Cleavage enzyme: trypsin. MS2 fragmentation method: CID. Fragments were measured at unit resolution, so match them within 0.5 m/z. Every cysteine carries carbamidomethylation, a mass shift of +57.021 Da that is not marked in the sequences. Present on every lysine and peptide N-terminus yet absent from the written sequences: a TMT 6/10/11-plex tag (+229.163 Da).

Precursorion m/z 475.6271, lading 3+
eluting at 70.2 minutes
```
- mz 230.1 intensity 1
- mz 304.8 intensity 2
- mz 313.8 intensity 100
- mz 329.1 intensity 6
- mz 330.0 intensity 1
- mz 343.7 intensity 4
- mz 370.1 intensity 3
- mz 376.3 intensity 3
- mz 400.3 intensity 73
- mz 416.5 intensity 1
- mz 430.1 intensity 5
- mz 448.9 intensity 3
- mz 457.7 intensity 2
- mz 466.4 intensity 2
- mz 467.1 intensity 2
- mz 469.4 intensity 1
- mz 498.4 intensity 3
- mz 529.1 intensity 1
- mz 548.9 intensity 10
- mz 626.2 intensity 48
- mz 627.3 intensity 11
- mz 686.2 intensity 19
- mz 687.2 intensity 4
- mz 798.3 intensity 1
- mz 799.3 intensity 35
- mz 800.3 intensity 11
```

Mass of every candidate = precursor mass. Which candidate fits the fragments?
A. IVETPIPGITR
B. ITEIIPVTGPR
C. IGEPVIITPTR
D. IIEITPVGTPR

B, peptide ITEIIPVTGPR. Matches (b and y ions) = 2 for A, 9 for B, 6 for C and 6 for D.

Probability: 0.99
Peak assignments:
313.8 y6^2
329.1 y3
343.7 b4^2
370.1 y7^2
400.3 b5^2
430.1 y4
448.9 b6^2
498.4 b7^2
529.1 y5
548.9 b8^2
626.2 y6
627.3 y6 13C
686.2 b4
687.2 b4 13C
799.3 b5
800.3 b5 13C